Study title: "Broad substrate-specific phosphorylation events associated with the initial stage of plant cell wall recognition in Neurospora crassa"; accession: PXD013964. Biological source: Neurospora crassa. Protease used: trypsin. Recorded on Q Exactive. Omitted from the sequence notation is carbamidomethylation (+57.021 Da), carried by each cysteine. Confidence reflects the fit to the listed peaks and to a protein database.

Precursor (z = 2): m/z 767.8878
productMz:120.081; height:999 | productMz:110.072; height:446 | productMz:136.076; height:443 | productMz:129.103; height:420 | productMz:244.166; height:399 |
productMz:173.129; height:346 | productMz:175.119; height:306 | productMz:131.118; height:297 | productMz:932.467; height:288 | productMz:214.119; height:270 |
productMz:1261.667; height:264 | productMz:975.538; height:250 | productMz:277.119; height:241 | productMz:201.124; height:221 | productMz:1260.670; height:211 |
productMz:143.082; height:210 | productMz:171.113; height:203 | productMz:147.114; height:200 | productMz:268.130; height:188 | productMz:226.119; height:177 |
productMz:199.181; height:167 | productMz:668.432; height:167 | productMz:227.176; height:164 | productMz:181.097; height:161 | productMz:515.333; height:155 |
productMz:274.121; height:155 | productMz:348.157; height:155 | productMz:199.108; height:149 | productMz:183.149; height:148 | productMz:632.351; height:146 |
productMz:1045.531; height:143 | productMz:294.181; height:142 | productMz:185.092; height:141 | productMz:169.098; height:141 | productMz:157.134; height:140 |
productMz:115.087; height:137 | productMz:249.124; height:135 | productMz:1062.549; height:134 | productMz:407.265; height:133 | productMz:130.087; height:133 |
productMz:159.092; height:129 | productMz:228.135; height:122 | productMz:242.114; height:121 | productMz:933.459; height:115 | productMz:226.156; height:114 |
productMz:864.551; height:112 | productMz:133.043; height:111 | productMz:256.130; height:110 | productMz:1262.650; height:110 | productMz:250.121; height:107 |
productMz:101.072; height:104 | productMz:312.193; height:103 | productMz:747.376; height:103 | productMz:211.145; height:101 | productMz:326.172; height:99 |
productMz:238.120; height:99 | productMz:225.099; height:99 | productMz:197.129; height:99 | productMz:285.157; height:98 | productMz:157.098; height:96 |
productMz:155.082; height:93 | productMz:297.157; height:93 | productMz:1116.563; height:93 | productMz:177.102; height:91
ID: AAFEAINADCAILR [99%]
PTMs: only the fixed ones
Formula: C66H107N19O21S
Theoretical neutral mass: 1533.7610 Da
Error: +0.1 ppm
Explained intensity: 21%
Bonds covered: 7 of 13
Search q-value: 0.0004
Protein match: Brevianamide F synthase (NCU08441, Q1K8N5)
Protein positions: 967-980
Precursor neutral mass: 1533.761 Da
Order not shown by the fragments: F3-E4, N7-A8, C10-L13
Fragment ions:
productMz:120.081; height:999; assignment:imm F | productMz:110.072; height:446; assignment:? | productMz:136.076; height:443; assignment:? | productMz:129.103; height:420; assignment:? | productMz:244.166; height:399; assignment:? |
productMz:173.129; height:346; assignment:? | productMz:175.119; height:306; assignment:y1 | productMz:131.118; height:297; assignment:? | productMz:932.467; height:288; assignment:y8 | productMz:214.119; height:270; assignment:? |
productMz:1261.667; height:264; assignment:? | productMz:975.538; height:250; assignment:? | productMz:277.119; height:241; assignment:? | productMz:201.124; height:221; assignment:? | productMz:1260.670; height:211; assignment:? |
productMz:143.082; height:210; assignment:b2 | productMz:171.113; height:203; assignment:? | productMz:147.114; height:200; assignment:? | productMz:268.130; height:188; assignment:? | productMz:226.119; height:177; assignment:? |
productMz:199.181; height:167; assignment:? | productMz:668.432; height:167; assignment:? | productMz:227.176; height:164; assignment:? | productMz:181.097; height:161; assignment:? | productMz:515.333; height:155; assignment:? |
productMz:274.121; height:155; assignment:? | productMz:348.157; height:155; assignment:? | productMz:199.108; height:149; assignment:? | productMz:183.149; height:148; assignment:? | productMz:632.351; height:146; assignment:y5 |
productMz:1045.531; height:143; assignment:y9 | productMz:294.181; height:142; assignment:? | productMz:185.092; height:141; assignment:? | productMz:169.098; height:141; assignment:? | productMz:157.134; height:140; assignment:? |
productMz:115.087; height:137; assignment:a2 | productMz:249.124; height:135; assignment:? | productMz:1062.549; height:134; assignment:? | productMz:407.265; height:133; assignment:? | productMz:130.087; height:133; assignment:? |
productMz:159.092; height:129; assignment:? | productMz:228.135; height:122; assignment:? | productMz:242.114; height:121; assignment:? | productMz:933.459; height:115; assignment:? | productMz:226.156; height:114; assignment:? |
productMz:864.551; height:112; assignment:? | productMz:133.043; height:111; assignment:imm C(cam) | productMz:256.130; height:110; assignment:? | productMz:1262.650; height:110; assignment:? | productMz:250.121; height:107; assignment:? |
productMz:101.072; height:104; assignment:? | productMz:312.193; height:103; assignment:? | productMz:747.376; height:103; assignment:y6 | productMz:211.145; height:101; assignment:? | productMz:326.172; height:99; assignment:? |
productMz:238.120; height:99; assignment:? | productMz:225.099; height:99; assignment:? | productMz:197.129; height:99; assignment:? | productMz:285.157; height:98; assignment:? | productMz:157.098; height:96; assignment:? |
productMz:155.082; height:93; assignment:? | productMz:297.157; height:93; assignment:? | productMz:1116.563; height:93; assignment:y10 | productMz:177.102; height:91; assignment:?